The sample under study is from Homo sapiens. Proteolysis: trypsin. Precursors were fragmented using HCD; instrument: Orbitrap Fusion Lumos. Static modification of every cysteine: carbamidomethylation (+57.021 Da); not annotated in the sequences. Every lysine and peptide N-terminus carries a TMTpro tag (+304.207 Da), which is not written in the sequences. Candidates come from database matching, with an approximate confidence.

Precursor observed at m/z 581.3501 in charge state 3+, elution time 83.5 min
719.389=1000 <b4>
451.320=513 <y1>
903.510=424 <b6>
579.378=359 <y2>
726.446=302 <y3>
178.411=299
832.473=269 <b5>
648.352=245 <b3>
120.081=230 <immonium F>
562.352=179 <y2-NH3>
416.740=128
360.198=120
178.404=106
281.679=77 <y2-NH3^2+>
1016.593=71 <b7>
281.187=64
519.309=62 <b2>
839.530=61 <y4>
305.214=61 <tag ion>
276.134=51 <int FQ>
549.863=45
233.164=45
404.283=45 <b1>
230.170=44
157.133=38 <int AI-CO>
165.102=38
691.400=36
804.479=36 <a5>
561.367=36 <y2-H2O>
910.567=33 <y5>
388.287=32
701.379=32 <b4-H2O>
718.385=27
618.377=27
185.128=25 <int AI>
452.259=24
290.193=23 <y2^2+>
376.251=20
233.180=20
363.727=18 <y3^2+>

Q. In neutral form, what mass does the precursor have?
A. Applying (m/z − 1.00728) × 3 yields 1741.028 Da.

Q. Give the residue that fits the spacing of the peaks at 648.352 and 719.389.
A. Delta = 71.037; match: alanine (A) (residue mass 71.037).

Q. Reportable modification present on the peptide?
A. No reportable modification.

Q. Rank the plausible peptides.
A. VDEAIALFQK (99%)